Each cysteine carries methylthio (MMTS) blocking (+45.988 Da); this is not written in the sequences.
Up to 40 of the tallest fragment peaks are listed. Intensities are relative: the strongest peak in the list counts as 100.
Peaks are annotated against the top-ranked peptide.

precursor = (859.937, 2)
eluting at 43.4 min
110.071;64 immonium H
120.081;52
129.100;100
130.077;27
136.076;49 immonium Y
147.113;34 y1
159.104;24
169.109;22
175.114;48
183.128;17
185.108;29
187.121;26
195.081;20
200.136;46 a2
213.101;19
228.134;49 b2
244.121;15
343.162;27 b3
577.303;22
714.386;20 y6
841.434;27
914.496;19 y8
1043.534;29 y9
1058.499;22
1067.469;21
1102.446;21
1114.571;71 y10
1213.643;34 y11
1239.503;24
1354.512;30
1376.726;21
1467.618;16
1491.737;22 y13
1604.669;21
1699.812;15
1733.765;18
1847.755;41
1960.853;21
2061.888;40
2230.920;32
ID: NLDYVAESIHETVTK - 99%
Modified residues: none
Formula: C75H119N19O27
Stretches of unproven order: N1-L2, S8-I9, H10-T14

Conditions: Taxonomy: Acipenser baerii. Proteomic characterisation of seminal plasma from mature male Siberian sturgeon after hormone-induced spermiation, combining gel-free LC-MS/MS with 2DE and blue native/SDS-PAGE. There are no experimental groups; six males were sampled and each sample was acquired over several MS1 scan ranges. The sample: material: seminal plasma; treatment: LH-RH injection. Protein digestion was performed with trypsin. The instrument was Orbitrap Exploris 480.